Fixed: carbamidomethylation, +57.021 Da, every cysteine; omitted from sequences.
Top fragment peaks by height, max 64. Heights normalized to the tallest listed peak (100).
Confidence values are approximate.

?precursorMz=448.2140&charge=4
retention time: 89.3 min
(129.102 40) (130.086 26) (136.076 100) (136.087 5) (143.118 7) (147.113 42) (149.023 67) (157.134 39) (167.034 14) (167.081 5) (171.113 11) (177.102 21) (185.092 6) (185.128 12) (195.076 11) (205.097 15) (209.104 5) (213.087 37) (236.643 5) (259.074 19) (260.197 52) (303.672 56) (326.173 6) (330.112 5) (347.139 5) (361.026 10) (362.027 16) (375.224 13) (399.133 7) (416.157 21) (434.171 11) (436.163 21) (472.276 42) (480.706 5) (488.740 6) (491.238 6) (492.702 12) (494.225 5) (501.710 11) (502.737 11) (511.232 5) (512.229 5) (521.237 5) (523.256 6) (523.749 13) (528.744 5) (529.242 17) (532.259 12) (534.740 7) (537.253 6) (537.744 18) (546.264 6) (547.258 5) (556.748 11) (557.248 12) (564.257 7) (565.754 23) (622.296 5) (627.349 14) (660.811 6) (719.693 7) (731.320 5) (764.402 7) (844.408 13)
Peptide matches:
1. QM(ox)ASILAVAESYPDLK + a calcium ion in place of two protons (+37.947 Da) (site open) | 0.90
From protein: LemA family protein (lemA, Q93D94); Protein's organism: Streptococcus mutans
Explained peaks: 129.102 = y1-H2O; 130.086 = y1-NH3; 136.076 = immonium Y; 143.118 = int AV-CO; 147.113 = y1; 157.134 = int LA-CO; 171.113 = int AV; 185.092 = int PD-CO; 185.128 = int LA; 213.087 = int PD; 236.643 = y4++; 259.074 = b2-NH3; 260.197 = y2; 326.173 = int PDL; 330.112 = b3-NH3; 347.139 = b3; 375.224 = y3; 416.157 = b4-H2O; 434.171 = b4; 472.276 = y4; 480.706 = y8++; 521.237 = y9-H2O++; 529.242 = b5-H2O; 547.258 = b5; 556.748 = y10-H2O++; 557.248 = y10-NH3++; 565.754 = y10++; 622.296 = y11++

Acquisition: Origin (species): Streptococcus mutans serotype C. Sample conditions: material: cytoplasmic membrane; medium: Terleckyj defined medium; genotype: wild type. Peptides were generated by digestion with trypsin. Source instrument: Q Exactive HF.